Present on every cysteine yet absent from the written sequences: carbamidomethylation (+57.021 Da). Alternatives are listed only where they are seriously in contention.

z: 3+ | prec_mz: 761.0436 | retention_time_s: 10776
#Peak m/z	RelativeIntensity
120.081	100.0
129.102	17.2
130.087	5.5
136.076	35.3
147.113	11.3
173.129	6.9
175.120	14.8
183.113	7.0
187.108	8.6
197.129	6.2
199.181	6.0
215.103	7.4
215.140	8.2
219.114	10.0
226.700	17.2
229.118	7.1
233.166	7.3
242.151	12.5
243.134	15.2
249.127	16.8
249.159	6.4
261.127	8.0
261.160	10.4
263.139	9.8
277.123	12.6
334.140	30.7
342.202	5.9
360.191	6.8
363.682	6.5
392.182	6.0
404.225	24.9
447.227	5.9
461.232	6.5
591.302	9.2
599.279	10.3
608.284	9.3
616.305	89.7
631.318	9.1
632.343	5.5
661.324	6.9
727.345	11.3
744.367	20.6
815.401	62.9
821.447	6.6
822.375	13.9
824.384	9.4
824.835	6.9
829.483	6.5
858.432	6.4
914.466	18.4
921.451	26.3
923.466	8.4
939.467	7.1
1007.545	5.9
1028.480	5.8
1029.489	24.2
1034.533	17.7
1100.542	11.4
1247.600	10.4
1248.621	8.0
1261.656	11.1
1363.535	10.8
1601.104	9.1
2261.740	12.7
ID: M[+31.9898]LIAM[+15.9949]VDVIFADVAQPDQTR (prob. 85%)
Modifications: dioxidation on M1 and oxidation on M5
Calculated monoisotopic mass: 2280.1130 Da
Intensity explained: 63%
Bond coverage: 14 of 19
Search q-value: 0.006
Measured neutral mass: 2280.109 Da
Stretches of unproven order: M1-L2, A4-M5, V6-D7, P16-D17, Q18-T19
Identified fragments:
120.081,F immonium
616.305,y5
815.401,y7
334.140,int(FAD)
921.451,b8
404.225,y3
1029.489,y9
744.367,y6
914.466,y8
1034.533,b9
249.127,a2
175.120,y1
822.375,b7
277.123,b2
1100.542,y10
727.345,y6-NH3
1247.600,y11
261.160,int(IF)
599.279,y5-NH3
219.114,int(FA)
608.284,b5
631.318,y17(3+)
187.108,int(VD-CO)
215.103,int(VD)
233.166,int(IF-CO)
363.682,y6-H2O(2+)
447.227,int(IFAD)

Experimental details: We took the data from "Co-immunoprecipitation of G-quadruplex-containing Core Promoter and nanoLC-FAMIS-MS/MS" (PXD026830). Organism: Homo sapiens. Conditions of this sample: strain: HEK293T; material: nuclear extract; extract: pull-down with biotinylated G4-containing core promoter DNA; treatment: TMPyP4; dose: 20 µM. The digest was prepared with trypsin. Instrument used: Orbitrap Exploris 480. Fragmentation used: HCD.